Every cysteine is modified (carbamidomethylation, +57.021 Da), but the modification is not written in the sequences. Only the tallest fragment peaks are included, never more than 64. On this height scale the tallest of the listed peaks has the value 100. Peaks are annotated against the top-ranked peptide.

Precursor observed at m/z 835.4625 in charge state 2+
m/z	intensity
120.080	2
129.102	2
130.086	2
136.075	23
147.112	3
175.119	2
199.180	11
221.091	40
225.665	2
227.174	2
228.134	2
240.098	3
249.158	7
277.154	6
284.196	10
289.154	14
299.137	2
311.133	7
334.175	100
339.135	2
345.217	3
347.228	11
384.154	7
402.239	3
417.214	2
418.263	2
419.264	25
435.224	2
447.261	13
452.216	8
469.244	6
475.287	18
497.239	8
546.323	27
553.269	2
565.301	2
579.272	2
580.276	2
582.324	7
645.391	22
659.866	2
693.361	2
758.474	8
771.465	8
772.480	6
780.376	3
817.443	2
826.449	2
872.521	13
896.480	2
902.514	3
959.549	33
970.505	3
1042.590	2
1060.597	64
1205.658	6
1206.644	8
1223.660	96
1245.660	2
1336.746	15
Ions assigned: [(147.112, "y1"), (347.228, "y3"), (418.263, "y4"), (475.287, "y5"), (546.323, "y6"), (645.391, "y7"), (758.474, "y8"), (872.521, "y9"), (959.549, "y10"), (1060.597, "y11"), (1223.660, "y12"), (1336.746, "y13"), (221.091, "b2"), (334.175, "b3"), (447.261, "b4"), (129.102, "y1-H2O"), (130.086, "y1-NH3"), (1042.590, "y11-H2O"), (1205.658, "y12-H2O"), (1206.644, "y12-NH3"), (659.866, "y13-H2O²⁺"), (693.361, "b6-H2O"), (419.264, "a4"), (826.449, "precursor-H2O²⁺"), (199.180, "int LI-CO"), (227.174, "int LI"), (228.134, "int NI"), (249.158, "int IY-CO"), (277.154, "int IY"), (284.196, "int GLI"), (136.075, "imm. Y")]
Shortlist:
* YGLIYTSNIVAGASIK - 0.99
Molecular formula: C77H124N18O23; Calculated monoisotopic mass: 1668.9087 Da; Precursor mass error: +1.1 ppm; Explained intensity: 83%; Backbone bonds with an ion: 13 of 15; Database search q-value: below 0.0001; Organism: Nezara viridula; Residues the ladder does not order: Y1-G2, S14-I15

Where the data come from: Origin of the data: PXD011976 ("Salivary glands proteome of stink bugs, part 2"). The sample originates from Nezara viridula. Sample details: material: salivary glands; sex and stage: mature female; extract: soluble protein extract, trypsin digest. Protein digestion was performed with trypsin. Source instrument: Q Exactive Plus.